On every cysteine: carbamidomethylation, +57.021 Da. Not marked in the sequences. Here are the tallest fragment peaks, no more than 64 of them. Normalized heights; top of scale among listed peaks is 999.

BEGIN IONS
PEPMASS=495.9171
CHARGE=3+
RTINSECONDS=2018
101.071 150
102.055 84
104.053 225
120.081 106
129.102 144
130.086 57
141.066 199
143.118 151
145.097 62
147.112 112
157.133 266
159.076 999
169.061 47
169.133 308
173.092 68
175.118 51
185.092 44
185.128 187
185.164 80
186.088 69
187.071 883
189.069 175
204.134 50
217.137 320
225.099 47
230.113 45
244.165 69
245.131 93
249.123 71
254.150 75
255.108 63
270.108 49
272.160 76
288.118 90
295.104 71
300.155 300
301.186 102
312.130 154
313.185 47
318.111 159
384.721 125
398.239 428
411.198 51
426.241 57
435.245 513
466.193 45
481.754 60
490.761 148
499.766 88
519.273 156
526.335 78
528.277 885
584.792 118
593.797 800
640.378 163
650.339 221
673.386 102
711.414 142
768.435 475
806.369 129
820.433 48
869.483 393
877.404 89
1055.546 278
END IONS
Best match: DALMGETGANKPGPK (near certain)
PTMs: none | Monoisotopic mass: 1484.7293 Da | Bonds covered: 13 of 14 | Precursor neutral mass: 1484.729 Da | Stretches of unproven order: D1-A2
Peak labels:
mz,ion
102.055,immonium E
104.053,immonium M
129.102,y1-18
130.086,y1-17
147.112,y1
157.133,internal AL-28
159.076,a2
169.061,b2-18
185.128,internal AL
186.088,internal AN
187.071,b2
189.069,internal MG
217.137,internal LM-28
230.113,internal TGA
244.165,y2
245.131,internal LM
270.108,internal GET-18
272.160,a3
288.118,internal GET
300.155,b3
301.186,y3
318.111,internal MGE
384.721,y8^2
398.239,y4
426.241,y9-18^2
435.245,y9^2
490.761,y10-18^2
499.766,y10^2
519.273,y11-18^2
526.335,y5
528.277,y11^2
584.792,y12-18^2
593.797,y12^2
640.378,y6
650.339,y13^2
711.414,y7
768.435,y8
869.483,y9
1055.546,y11

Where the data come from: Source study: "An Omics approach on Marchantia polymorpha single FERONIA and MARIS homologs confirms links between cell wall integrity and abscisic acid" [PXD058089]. Sample origin: Marchantia polymorpha. Sample conditions: run type: fraction series; material: thallus with rhizoids; pooled conditions: Tak-1, Tak-2, Mpfer-1, Mpmri-1; extract: strong cation exchange fractionation; fraction: SCX fraction 5. The digest was prepared with trypsin. Instrument: Q Exactive Plus, HCD.